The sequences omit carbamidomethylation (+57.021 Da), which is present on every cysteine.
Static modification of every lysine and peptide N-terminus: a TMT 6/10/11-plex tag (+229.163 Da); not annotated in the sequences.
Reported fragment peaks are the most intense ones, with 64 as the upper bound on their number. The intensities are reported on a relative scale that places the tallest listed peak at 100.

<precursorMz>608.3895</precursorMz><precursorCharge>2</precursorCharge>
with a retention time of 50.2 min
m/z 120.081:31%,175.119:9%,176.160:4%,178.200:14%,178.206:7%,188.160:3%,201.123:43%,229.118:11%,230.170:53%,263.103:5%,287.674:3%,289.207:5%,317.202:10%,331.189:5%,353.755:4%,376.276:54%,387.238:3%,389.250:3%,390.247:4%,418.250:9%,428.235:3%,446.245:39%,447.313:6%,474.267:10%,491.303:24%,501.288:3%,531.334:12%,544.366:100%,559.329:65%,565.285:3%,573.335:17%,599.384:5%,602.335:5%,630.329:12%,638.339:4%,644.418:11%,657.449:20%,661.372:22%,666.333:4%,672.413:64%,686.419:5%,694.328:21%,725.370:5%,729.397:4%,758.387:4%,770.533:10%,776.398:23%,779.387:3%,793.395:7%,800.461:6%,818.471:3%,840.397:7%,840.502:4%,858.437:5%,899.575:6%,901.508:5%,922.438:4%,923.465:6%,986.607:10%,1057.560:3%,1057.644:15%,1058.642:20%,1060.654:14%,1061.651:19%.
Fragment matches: 230.17 = cleaved tag | 289.21 = a1 | 317.20 = b1 | 376.28 = y1 | 418.25 = a2 | 428.24 = b2-H2O | 446.25 = b2 | 447.31 = y2 | 531.33 = a3 | 544.37 = y3 | 559.33 = b3 | 599.38 = p-H2O^2 | 644.42 = a4 | 657.45 = y4 | 672.41 = b4 | 770.53 = y5 | 840.50 = b6 | 899.58 = y6
Leading candidate: SELLPAK
Confidence: 90%
Runners-up: SEILPAK - 10%
Mods: only the fixed ones
Chemical formula: C50[13C]8H100N10[15N]2O15
Theoretical neutral mass: 1214.7640 Da
Backbone bonds with an ion: 6 of 6

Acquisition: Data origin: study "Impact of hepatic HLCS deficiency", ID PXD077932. Sampled organism(s): Mus musculus. Conditions of this sample: run type: fraction series; material: liver; genotype: Hlcs floxed; time: 24 h fasted; tmt mix: eGFP-injected control and iCre-injected Hlcs liver knockout; fraction: 8. Proteins were cut into peptides with trypsin. Fragment spectra were generated by HCD and measured on Orbitrap Fusion Lumos.